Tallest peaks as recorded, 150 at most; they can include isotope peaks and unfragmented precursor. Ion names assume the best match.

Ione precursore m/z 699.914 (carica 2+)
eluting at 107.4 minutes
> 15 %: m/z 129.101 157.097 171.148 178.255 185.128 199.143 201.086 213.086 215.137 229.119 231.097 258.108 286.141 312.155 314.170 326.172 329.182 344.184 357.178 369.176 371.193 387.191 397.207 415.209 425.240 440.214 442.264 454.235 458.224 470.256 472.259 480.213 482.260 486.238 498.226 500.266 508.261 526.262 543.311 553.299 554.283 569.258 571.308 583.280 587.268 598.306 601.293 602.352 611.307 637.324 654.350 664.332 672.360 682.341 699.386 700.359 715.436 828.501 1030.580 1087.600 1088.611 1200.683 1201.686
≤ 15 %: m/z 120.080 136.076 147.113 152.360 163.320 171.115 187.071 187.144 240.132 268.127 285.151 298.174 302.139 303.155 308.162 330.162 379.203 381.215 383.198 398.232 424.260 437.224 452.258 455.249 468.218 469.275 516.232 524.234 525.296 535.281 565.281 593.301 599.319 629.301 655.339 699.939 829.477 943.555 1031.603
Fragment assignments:
| m/z | ion |
|---|---|
| 147.113 | y1 +K |
| 602.352 | y5 |
| 715.436 | y6 +L |
| 943.555 | y8 +DL |
| 1030.580 | y9 +S |
| 1087.600 | y10 +G |
| 1200.683 | y11 +L |
| 199.143 | b2 +VV |
| 571.308 | b6 |
| 129.101 | y1-H2O |
| 553.299 | b6-H2O |
| 171.148 | a2 |
| 543.311 | a6 |
| 1088.611 | y10 iso1 |
| 1201.686 | y11 iso1 |
Ranked matches: {"VVLGSDLLNDILK": "very high, 99%"}
Share of listed intensity explained: 22%
Order not shown by the fragments: N9-L12

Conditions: Conditions of this sample: organism: Saccharomyces cerevisiae. The sample was digested using trypsin. Ions fragmented via HCD.